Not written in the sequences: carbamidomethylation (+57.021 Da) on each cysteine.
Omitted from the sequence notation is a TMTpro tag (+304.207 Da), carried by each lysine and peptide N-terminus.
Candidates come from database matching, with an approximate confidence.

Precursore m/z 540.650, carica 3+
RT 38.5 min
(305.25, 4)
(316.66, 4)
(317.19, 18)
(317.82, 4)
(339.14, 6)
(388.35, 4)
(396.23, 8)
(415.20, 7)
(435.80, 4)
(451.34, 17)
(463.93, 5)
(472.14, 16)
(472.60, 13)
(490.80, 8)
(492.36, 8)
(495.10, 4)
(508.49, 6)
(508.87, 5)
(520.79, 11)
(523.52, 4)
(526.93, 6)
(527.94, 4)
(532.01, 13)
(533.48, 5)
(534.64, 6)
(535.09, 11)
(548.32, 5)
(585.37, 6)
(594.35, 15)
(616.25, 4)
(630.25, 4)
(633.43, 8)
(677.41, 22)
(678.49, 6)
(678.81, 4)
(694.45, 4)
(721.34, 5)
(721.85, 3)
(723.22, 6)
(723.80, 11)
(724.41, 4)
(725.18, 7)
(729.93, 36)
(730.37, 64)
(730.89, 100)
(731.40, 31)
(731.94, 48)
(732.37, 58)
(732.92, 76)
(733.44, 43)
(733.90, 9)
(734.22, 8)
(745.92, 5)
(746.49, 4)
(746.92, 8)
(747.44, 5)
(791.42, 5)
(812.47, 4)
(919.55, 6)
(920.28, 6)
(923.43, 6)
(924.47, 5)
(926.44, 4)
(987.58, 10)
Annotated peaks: 451.34: y1 | 677.41: y3 | 791.42: y4 | 396.23: y4^2 | 987.58: y6 | 633.43: b3 | 317.19: b3^2 | 730.37: b4 | 415.20: b5^2 | 472.14: b6^2 | 520.79: b7^2 | 585.37: b8^2 | 678.49: y3 isotope
Hits:
1. GRDPVNPEK (0.99)
PTMs: only the fixed ones | Chemical formula: C58[13C]14H120N16[15N]4O21 | Cleavages seen: 6 of 8 | Observed mass: 1618.928 Da

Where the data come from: The sample is from Homo sapiens. Experimental condition: material: cultured cells; mixed conditions: mesothelioma patient-derived cell lines 7T, 8T, 13T and healthy primary control cells. Digestion of the proteins employed trypsin. Instrument and fragmentation method: Orbitrap Fusion Lumos, CID. The fragment scans are low resolution (about ±0.5 m/z).